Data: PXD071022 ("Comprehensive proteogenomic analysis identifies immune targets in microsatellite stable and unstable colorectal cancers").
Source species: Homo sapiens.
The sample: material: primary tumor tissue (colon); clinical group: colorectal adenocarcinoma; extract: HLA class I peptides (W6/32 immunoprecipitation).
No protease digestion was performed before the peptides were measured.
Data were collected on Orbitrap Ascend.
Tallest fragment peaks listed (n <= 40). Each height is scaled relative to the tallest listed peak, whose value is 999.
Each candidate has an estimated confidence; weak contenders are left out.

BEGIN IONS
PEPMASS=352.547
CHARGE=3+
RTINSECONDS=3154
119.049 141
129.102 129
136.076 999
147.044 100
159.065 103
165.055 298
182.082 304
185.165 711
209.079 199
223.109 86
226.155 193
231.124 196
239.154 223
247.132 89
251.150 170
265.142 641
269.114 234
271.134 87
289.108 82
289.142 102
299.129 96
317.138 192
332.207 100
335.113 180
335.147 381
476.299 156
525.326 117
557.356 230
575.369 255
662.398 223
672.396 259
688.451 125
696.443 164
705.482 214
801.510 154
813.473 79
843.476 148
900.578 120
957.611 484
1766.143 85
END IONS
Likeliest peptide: VLPKHLVSY, probability 0.99
Calculated monoisotopic mass: 1054.6175 Da; Matched intensity: 38%; Bond coverage: 5 of 8; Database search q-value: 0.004; Protein: Macrophage-stimulating protein receptor (MST1R, Q04912); Location: 237-245; Observed mass: 1054.619 Da
Labelled peaks: immonium Y 136.076 | y1 182.082 | a2 185.165 | y2 269.114 | internal-LPKH 476.299 | b5-H2O 557.356 | b5 575.369 | internal-PKHLVS 662.398 | b6 688.451 | y7 843.476